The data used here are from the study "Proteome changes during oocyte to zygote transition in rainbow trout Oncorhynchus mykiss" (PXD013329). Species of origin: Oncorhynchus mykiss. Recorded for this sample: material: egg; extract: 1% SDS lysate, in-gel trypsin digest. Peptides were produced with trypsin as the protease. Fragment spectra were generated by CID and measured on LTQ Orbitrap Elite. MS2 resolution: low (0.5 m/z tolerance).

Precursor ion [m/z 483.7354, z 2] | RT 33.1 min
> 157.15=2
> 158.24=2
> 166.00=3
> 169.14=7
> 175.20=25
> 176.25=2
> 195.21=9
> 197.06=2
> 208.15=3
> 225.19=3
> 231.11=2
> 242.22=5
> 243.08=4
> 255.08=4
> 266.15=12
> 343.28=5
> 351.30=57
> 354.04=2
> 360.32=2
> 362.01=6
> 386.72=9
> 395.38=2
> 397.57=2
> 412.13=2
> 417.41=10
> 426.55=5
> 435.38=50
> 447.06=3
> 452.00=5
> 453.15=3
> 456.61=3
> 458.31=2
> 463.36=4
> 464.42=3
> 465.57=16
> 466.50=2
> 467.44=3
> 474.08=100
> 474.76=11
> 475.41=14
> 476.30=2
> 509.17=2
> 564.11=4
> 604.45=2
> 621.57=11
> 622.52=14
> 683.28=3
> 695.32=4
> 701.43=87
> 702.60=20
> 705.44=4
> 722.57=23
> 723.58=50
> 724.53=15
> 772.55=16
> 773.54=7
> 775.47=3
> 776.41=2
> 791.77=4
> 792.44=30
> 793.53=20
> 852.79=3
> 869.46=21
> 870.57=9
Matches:
1. PPAPENADR, 99%
Mods: none
Formula: C40H63N13O15
Matched intensity: 52%
Bond coverage: 5 of 8
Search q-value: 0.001
Measured neutral mass: 965.456 Da
Order not fixed by the main ion series: E5-D8
Peaks accounted for:
175.20: y1
604.45: y5
701.43: y6
351.30: y6(2+)
772.55: y7
386.72: y7(2+)
869.46: y8
435.38: y8(2+)
195.21: b2
266.15: b3
792.44: b8
157.15: y1-18
158.24: y1-17
343.28: y3-18
458.31: y4-17
775.47: b8-17
474.76: precursor-18(2+)
702.60: y6 M+1
773.54: y7 M+1
793.53: b8 M+1
870.57: y8 M+1